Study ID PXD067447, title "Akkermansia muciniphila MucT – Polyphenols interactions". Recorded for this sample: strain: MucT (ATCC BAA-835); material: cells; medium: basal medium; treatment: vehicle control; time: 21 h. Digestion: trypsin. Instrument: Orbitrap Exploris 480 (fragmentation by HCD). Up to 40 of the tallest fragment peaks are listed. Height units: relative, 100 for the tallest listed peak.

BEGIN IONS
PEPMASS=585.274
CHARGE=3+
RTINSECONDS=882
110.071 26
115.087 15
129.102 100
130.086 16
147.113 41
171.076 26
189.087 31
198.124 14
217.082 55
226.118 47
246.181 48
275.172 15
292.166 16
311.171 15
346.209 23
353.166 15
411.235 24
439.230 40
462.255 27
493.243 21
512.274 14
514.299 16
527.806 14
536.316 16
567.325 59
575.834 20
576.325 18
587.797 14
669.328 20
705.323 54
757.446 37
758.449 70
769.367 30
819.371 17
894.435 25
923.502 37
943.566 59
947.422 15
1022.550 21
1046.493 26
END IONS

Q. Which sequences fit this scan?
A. TDAEYKVQNPDGTMGK - 0.99

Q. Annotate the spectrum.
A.
147.11	y1
493.24	y5
705.32	y7
353.17	y7 2+
819.37	y8
947.42	y9
1046.49	y10
587.80	y11 2+
669.33	y12 2+
769.37	y14 2+
217.08	b2
129.10	y1-H2O
130.09	y1-NH3
189.09	a2
439.23	internal VQNP